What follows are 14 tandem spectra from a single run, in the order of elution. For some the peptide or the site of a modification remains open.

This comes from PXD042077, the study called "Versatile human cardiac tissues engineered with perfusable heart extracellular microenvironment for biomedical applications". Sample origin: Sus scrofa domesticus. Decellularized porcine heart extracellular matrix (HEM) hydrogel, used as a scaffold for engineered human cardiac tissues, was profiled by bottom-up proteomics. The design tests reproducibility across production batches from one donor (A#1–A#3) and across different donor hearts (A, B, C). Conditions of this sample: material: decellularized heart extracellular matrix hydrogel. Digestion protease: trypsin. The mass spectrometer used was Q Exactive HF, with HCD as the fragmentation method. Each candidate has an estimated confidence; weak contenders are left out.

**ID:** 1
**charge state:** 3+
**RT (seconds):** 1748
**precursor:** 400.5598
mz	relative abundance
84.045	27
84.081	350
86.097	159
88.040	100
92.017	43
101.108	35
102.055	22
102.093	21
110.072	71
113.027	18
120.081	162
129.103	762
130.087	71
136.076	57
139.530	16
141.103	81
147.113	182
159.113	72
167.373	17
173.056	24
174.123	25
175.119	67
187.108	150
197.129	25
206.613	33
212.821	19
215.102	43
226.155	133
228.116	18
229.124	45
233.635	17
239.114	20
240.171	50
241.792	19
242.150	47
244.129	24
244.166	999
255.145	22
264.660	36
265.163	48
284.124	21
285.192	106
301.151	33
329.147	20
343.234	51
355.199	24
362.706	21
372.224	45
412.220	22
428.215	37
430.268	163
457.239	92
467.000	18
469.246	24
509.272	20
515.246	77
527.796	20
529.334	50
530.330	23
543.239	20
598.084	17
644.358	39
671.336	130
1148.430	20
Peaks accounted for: Imm-K-NH3 84.081 | Imm-D 88.040 | Imm-K 101.108 | a1 129.103 | y1-NH3 130.087 | y1 147.113 | internal VS-CO 159.113 | internal GD 173.056 | internal VS 187.108 | internal VP 197.129 | internal DV 215.102 | y2-H2O 226.155 | b4(2+) 229.124 | y2 244.166 | b2 285.192 | internal KGD 301.151 | y3 343.234 | y7(2+) 372.224 | y4 430.268 | b4 457.239 | y5 529.334 | y6 644.358 | b6 671.336
Top hit: [Carbamidomethyl]-VKGDVDVSVPK (likely)

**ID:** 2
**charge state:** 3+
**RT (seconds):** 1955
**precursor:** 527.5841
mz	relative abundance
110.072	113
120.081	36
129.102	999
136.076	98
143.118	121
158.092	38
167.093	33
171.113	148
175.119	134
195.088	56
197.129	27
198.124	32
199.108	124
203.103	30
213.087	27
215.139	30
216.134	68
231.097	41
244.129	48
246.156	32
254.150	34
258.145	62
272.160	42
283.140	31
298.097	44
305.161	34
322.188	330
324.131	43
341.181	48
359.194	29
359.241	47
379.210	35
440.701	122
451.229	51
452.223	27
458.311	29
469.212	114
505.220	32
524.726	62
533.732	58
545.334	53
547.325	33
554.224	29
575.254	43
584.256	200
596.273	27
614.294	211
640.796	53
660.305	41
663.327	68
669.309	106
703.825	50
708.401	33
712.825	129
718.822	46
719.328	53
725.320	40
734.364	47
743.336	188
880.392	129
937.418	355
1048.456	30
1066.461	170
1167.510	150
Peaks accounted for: Imm-H 110.072 | Imm-F 120.081 | a1 129.102 | Imm-Y 136.076 | internal GL-CO 143.118 | y1-NH3 158.092 | internal GH-CO 167.093 | internal GL 171.113 | y1 175.119 | internal GH 195.088 | internal LT-H2O 197.129 | internal TE-CO 203.103 | internal TE-H2O 213.087 | internal LT 215.139 | a2 216.134 | internal TE 231.097 | b2 244.129 | internal GLT-H2O 254.150 | internal SGL 258.145 | internal GLT 272.160 | b3-H2O 283.140 | y2-NH3 305.161 | y2 322.188 | internal EGH 324.131 | internal SGLT 359.194 | y6(2+) 440.701 | y3 451.229 | y7(2+) 469.212 | y8-H2O(2+) 524.726 | y8(2+) 533.732 | y9-H2O(2+) 575.254 | y9(2+) 584.256 | y4 614.294 | y10(2+) 640.796 | y11-H2O(2+) 660.305 | y11(2+) 669.309 | y12(2+) 712.825 | y5-H2O 725.320 | y5 743.336 | y6 880.392 | y7 937.418 | y8-H2O 1048.456 | y8 1066.461 | y9 1167.510
Top hit: [Carbamidomethyl]-VSGLTEGHEYEFR (very likely)
Chemical formula: C69H101N19O24; Explained intensity: 85%; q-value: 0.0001

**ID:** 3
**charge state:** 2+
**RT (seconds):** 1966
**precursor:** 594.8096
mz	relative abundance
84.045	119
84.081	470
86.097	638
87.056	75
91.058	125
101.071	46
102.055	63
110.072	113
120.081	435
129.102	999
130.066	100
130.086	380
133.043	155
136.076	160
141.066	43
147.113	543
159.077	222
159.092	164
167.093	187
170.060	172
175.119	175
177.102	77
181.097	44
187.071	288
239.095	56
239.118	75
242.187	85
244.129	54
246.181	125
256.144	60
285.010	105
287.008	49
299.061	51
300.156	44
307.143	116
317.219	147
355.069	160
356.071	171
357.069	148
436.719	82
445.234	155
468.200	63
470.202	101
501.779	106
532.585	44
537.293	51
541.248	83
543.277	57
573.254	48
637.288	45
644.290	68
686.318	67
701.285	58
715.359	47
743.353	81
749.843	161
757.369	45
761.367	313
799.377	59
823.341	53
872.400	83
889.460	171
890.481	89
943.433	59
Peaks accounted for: Imm-K-NH3 84.081 | Imm-L/I 86.097 | y1-H2O 129.102 | y1-NH3 130.086 | y1 147.113 | a2 159.077 | b2 187.071 | y2 246.181 | b3 300.156 | y3 317.219 | y8-NH3(2+) 436.719 | y8(2+) 445.234 | y9(2+) 501.779 | y10(2+) 537.293 | b5 543.277 | y7-H2O 743.353 | b7 757.369 | y7 761.367 | b8 872.400 | y8 889.460 | b9 943.433
Top hit: DALKDS[Formyl]VDAVK (very likely)
Chemical formula: C50H85N13O20; Explained intensity: 54%; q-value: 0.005

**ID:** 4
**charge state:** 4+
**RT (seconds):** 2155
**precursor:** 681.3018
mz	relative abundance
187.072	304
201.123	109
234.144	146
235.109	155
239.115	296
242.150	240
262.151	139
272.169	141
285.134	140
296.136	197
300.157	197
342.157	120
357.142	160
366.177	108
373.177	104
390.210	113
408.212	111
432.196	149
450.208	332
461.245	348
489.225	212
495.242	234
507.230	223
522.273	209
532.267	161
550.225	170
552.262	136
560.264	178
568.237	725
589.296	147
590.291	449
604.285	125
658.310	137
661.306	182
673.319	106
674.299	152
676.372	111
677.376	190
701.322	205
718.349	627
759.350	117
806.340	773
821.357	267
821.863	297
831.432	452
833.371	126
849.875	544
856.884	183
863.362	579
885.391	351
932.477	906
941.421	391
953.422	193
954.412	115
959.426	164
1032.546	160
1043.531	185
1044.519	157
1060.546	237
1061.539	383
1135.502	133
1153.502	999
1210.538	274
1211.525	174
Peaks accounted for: y2 234.144 | b2 239.115 | internal PGSD 357.142 | internal PGGPG 366.177 | y4 408.212 | b5-H2O 432.196 | b5 450.208 | internal FFH[Carbamidomethyl] 489.225 | y5 495.242 | b7 604.285 | y6 658.310 | y12(2+) 674.299 | b9 806.340 | y14(2+) 821.357 | y14(2+) isotope 821.863 | y15(2+) 849.875 | y16(2+) 885.391 | y9 941.421 | b10 953.422 | b19-H2O(2+) 959.426 | y11-H2O 1135.502 | y11 1153.502 | b13-H2O 1210.538
Top hit: THPGGPGSDFAGFFH[Carbamidomethyl]PDGPEYSSSSK (toss-up) or [Carbamidomethyl]-THPGGPGSDFAGFFHPDGPEYSSSSK (long shot)
Positional isomers that this scan does not fully resolve.

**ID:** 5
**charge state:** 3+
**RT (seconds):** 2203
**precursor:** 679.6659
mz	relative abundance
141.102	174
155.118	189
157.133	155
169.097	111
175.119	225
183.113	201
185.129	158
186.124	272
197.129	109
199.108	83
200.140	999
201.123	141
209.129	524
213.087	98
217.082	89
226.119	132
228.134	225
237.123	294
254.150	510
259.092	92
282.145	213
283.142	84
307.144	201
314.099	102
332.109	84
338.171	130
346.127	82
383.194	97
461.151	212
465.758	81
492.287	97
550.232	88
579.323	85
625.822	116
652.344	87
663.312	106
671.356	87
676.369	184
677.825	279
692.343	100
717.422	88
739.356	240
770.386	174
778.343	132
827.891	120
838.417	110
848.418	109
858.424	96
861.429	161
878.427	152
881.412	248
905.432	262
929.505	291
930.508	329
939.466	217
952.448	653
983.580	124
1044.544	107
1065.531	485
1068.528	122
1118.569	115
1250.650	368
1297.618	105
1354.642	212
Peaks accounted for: y1 175.119 | a2 200.140 | b2 228.134 | internal DSE-H2O 314.099 | internal DSE 332.109 | internal SEE 346.127 | internal DSEE 461.151 | y6 652.344 | y8 881.412 | y17(2+) 905.432 | y9 952.448 | y10 1065.531 | b10-NH3 1068.528 | y12 1250.650
Top hit: NIDSEEVGKIAS[Formyl]NSATAFR (long shot)

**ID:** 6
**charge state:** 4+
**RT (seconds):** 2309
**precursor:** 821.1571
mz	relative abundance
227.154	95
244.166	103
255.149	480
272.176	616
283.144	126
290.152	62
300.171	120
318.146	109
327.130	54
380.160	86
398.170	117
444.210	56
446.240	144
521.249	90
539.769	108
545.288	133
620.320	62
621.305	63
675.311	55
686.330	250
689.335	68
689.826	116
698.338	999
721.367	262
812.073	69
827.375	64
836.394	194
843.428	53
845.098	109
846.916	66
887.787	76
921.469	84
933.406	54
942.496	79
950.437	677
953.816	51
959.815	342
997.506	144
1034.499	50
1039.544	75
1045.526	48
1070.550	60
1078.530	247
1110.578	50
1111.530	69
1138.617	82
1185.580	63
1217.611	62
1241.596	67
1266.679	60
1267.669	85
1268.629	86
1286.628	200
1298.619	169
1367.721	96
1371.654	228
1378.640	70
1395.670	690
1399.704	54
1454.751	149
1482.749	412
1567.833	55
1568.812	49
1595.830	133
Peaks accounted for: a2 272.176 | b2 300.171 | internal PGY 318.146 | internal DTQV 444.210 | internal PGYK 446.240 | y4 521.249 | y9(2+) 539.769 | y5 620.320 | y10(2+) 621.305 | internal PGYKND 675.311 | y12-H2O(2+) 689.335 | y12-NH3(2+) 689.826 | y12(2+) 698.338 | y6 721.367 | y7 836.394 | y15(2+) 846.916 | y8-NH3 933.406 | y8 950.437 | y18(2+) 1034.499 | y9 1078.530 | y10 1241.596 | y11 1298.619 | y12-NH3 1378.640 | y12 1395.670
Top hit: WLDTQVVLAM[Carbamidomethyl]PYDTPVPGYKNDTVNTMR (long shot)

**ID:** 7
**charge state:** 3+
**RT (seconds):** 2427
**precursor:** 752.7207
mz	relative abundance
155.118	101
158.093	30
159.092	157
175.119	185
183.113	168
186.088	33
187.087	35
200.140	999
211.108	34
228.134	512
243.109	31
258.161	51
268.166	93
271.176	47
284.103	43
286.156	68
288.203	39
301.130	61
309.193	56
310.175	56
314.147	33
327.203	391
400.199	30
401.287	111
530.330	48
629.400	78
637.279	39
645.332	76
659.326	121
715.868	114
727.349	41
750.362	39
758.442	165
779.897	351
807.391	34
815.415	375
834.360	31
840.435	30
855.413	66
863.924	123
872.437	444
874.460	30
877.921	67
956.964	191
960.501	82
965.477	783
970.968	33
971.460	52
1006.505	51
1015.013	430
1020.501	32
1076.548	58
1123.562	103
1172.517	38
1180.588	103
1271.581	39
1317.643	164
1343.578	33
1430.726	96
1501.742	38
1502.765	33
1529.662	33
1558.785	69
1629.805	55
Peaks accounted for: y1-NH3 158.093 | Imm-W 159.092 | y1 175.119 | internal NA 186.088 | a2 200.140 | b2-NH3 211.108 | b2 228.134 | internal NAG 243.109 | internal VW-CO 258.161 | y2-NH3 271.176 | internal VW 286.156 | y2 288.203 | internal WN 301.130 | b3-H2O 309.193 | b3-NH3 310.175 | internal NAGA 314.147 | b3 327.203 | internal VWN 400.199 | y3 401.287 | y4 530.330 | y5 629.400 | y10(2+) 659.326 | y11(2+) 715.868 | y6 758.442 | y13(2+) 779.897 | y14(2+) 815.415 | y15(2+) 872.437 | y16-NH3(2+) 956.964 | y8 960.501 | y16(2+) 965.477 | y17-NH3(2+) 1006.505 | y17(2+) 1015.013 | y9 1123.562 | y10 1317.643 | y11 1430.726 | y13 1558.785
Top hit: NLVWNAGALH[Carbamidomethyl]YSDEVEIIR (likely)

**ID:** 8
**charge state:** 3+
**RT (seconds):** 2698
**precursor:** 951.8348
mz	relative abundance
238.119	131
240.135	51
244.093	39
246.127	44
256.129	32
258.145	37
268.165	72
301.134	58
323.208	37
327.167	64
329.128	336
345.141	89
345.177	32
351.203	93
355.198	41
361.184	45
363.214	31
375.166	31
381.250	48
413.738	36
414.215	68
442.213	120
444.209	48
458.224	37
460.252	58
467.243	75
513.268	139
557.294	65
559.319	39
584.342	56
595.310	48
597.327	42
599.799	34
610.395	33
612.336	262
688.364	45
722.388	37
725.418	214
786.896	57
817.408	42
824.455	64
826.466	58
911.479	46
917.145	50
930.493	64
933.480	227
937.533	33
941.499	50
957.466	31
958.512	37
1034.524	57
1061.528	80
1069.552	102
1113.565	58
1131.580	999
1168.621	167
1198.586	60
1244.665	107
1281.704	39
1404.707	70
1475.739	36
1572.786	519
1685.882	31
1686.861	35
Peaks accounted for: internal SPA-H2O 238.119 | b2-H2O 240.135 | internal DQ 244.093 | internal SPA 256.129 | b2 258.145 | internal PAV 268.165 | b3-H2O 327.167 | internal PAC[Carbamidomethyl] 329.128 | internal TDQ 345.141 | b3 345.177 | internal SPAV 355.198 | y3 361.184 | internal PNY 375.166 | internal PAVI 381.250 | internal IPAC[Carbamidomethyl] 442.213 | internal TDQV 444.209 | internal ITDQ 458.224 | y4 460.252 | y8(2+) 467.243 | b5 513.268 | y10-H2O(2+) 557.294 | y5 559.319 | a6 584.342 | internal PAVITD 597.327 | b6 612.336 | y6 722.388 | b7 725.418 | y14(2+) 786.896 | b8 826.466 | y8 933.480 | b9 941.499 | y9 1034.524 | b10 1069.552 | y10-H2O 1113.565 | y10 1131.580 | b11 1168.621 | y11 1244.665 | b12 1281.704 | y12 1404.707 | y13 1475.739 | y14 1572.786 | y15 1685.882
Top hit: [Carbamidomethyl]-LSSPAVITDQVIPAC[Carbamidomethyl]LPTPNYVVADR (likely)

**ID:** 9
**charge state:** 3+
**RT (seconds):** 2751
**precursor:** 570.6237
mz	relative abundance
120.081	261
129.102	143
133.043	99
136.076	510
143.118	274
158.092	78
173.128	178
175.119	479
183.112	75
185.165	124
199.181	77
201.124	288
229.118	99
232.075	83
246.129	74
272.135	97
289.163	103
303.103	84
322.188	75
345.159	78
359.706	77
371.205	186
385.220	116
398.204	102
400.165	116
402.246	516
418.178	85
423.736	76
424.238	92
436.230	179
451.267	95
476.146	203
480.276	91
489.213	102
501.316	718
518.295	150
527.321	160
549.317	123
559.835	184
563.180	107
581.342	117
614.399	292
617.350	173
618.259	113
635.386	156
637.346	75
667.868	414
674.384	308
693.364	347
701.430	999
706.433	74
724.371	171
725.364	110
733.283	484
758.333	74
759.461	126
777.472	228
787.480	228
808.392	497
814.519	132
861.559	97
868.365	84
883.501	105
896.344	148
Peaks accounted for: Imm-C(cam) 133.043 | Imm-Y 136.076 | a1 143.118 | y1-NH3 158.092 | internal LS-CO 173.128 | y1 175.119 | internal LS-H2O 183.112 | internal LS 201.124 | internal C[Carbamidomethyl]A 232.075 | y2-NH3 272.135 | y2 289.163 | y3-NH3 385.220 | b3-H2O 400.165 | y3 402.246 | b3 418.178 | internal C[Carbamidomethyl]AED 476.146 | b4 489.213 | y4 501.316 | y5 614.399 | b5 618.259 | y6 701.430 | b6 733.283 | y7 814.519 | b7 896.344
Top hit: [Carbamidomethyl]-LSC[Carbamidomethyl]AEDYLSLVLNR (likely)

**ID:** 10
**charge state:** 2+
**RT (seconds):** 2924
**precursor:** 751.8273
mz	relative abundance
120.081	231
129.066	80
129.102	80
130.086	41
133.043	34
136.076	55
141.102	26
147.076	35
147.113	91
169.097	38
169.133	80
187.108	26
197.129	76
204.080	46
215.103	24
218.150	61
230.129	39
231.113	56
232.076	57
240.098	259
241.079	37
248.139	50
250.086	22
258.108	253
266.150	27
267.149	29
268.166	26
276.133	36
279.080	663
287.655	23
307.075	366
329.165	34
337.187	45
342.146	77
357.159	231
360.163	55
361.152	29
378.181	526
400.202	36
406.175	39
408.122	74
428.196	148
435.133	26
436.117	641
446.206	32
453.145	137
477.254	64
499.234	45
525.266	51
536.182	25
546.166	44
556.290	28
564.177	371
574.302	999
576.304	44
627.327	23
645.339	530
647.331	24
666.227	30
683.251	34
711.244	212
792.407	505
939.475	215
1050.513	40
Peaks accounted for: Imm-F 120.081 | y1-H2O 129.102 | y1-NH3 130.086 | Imm-C(cam) 133.043 | Imm-Y 136.076 | internal AP-CO 141.102 | y1 147.113 | internal AP 169.097 | internal PV-CO 169.133 | internal PV 197.129 | internal C[Carbamidomethyl]A-CO 204.080 | y2 218.150 | internal C[Carbamidomethyl]A 232.076 | internal EQ-H2O 240.098 | internal QF-CO 248.139 | internal EQ 258.108 | internal APV 268.166 | internal QF 276.133 | a2 279.080 | b2 307.075 | internal PVC[Carbamidomethyl] 357.159 | y3-NH3 361.152 | y3 378.181 | a3 408.122 | internal APVC[Carbamidomethyl] 428.196 | b3 436.117 | y4 477.254 | a4 536.182 | b4-H2O 546.166 | b4 564.177 | y5 574.302 | y6 645.339 | a5 683.251 | b5 711.244 | y7 792.407 | y8 939.475 | y9-NH3 1050.513
Top hit: C[Pyro-carbamidomethyl]YEQFFAPVC[Carbamidomethyl]AK (likely)

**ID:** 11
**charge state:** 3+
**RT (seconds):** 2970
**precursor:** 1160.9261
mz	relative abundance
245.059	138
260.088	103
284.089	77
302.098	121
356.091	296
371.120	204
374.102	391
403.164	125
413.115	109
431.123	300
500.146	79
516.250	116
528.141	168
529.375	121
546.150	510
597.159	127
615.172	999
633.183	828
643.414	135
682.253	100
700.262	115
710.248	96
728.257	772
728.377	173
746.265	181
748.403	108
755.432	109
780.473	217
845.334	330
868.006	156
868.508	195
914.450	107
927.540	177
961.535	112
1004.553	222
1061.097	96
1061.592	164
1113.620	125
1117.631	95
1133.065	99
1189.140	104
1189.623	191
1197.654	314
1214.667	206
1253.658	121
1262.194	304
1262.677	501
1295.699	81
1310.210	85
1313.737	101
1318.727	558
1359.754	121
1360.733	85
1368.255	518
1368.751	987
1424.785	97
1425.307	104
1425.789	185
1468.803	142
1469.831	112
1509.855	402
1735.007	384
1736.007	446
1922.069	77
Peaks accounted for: b2 245.059 | internal GDS 260.088 | internal EGD-H2O 284.089 | internal EGD 302.098 | b3-H2O 356.091 | b3 374.102 | internal LEC[Carbamidomethyl] 403.164 | b4-H2O 413.115 | b4 431.123 | internal LEC[Carbamidomethyl]L 516.250 | b5-H2O 528.141 | y5 529.375 | b5 546.150 | b6-H2O 615.172 | b6 633.183 | y6 643.414 | b7-H2O 728.257 | b7 746.265 | y13(2+) 755.432 | y7 780.473 | b8 845.334 | y15(2+) 868.006 | y15(2+) isotope 868.508 | y8 927.540 | y18(2+) 1004.553 | y19(2+) 1061.097 | y19(2+) isotope 1061.592 | y9 1113.620 | y20(2+) 1117.631 | y21-NH3(2+) 1189.140 | y21(2+) 1197.654 | y10 1214.667 | y22-NH3(2+) 1253.658 | y23-NH3(2+) 1310.210 | y11 1313.737 | y23(2+) 1318.727 | y24(2+) 1368.255 | y24(2+) isotope 1368.751 | y25(2+) 1424.785 | y13 1509.855 | y15 1735.007 | y15 isotope 1736.007
Top hit: C[Pyro-carbamidomethyl]TEGDSIVLEC[Carbamidomethyl]LLSGEPKPVVTWFHNGVLLK (likely)

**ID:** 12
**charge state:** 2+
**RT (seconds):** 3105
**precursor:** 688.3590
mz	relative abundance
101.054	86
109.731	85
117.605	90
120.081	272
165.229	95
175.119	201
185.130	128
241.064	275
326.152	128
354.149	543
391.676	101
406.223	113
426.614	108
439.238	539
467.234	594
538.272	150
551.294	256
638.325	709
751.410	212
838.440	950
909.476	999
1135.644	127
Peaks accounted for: Imm-F 120.081 | y1 175.119 | internal IA 185.130 | b2 241.064 | a3 326.152 | b3 354.149 | a4 439.238 | b4 467.234 | b5 538.272 | y5 551.294 | y6 638.325 | y7 751.410 | y8 838.440 | y9 909.476 | y11 1135.644
Top hit: C[Pyro-carbamidomethyl]PIIASLSFGATR (likely)

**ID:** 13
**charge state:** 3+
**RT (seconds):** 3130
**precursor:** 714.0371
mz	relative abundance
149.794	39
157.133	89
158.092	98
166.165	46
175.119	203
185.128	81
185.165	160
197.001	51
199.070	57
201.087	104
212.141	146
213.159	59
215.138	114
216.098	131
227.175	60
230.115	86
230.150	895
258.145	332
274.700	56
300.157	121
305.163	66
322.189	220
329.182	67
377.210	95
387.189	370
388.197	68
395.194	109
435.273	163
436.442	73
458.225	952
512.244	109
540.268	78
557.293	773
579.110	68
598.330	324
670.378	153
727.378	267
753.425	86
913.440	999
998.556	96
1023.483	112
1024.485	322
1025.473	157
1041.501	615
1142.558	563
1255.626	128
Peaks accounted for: y1-NH3 158.092 | y1 175.119 | internal VI-CO 185.165 | internal EA 201.087 | internal VI 213.159 | internal IT 215.138 | internal TN 216.098 | internal TQ 230.115 | a2 230.150 | b2 258.145 | internal EAV 300.157 | y2-NH3 305.163 | y2 322.189 | internal ITN 329.182 | b3 387.189 | y3 435.273 | b4 458.225 | y8-H2O(2+) 512.244 | b5 557.293 | y4 598.330 | b6 670.378 | y5 727.378 | b7-H2O 753.425 | y7 913.440 | b9 998.556 | y8-H2O 1023.483 | y8-NH3 1024.485 | y8 1041.501 | y9 1142.558 | y10 1255.626
Top hit: [Carbamidomethyl]-SLEAVITNLTQGEEYLFR (likely)

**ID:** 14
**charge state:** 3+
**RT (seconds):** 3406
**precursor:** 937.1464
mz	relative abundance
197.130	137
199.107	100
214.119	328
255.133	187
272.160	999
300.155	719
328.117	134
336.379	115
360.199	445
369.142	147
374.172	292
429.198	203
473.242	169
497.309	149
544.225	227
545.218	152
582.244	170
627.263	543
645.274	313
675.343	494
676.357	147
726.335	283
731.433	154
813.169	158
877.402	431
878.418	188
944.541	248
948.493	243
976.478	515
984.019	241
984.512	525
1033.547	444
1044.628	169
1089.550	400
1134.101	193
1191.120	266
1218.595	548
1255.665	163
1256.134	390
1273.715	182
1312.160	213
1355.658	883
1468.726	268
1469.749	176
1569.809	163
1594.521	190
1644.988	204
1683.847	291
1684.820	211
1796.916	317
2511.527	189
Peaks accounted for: a2 272.160 | b2 300.155 | y3 360.199 | b3 429.198 | b4 544.225 | b5-H2O 627.263 | b5 645.274 | y6 675.343 | b6-H2O 726.335 | y8 877.402 | y17(2+) 948.493 | y9 976.478 | y18(2+) 984.019 | y18(2+) isotope 984.512 | y19(2+) 1033.547 | y10 1089.550 | y22(2+) 1191.120 | y11 1218.595 | y12 1355.658 | y13 1468.726 | y15 1683.847 | y16 1796.916
Top hit: [Carbamidomethyl]-LEEDTVVAVLNTIHEIVSDSLDNAR (likely)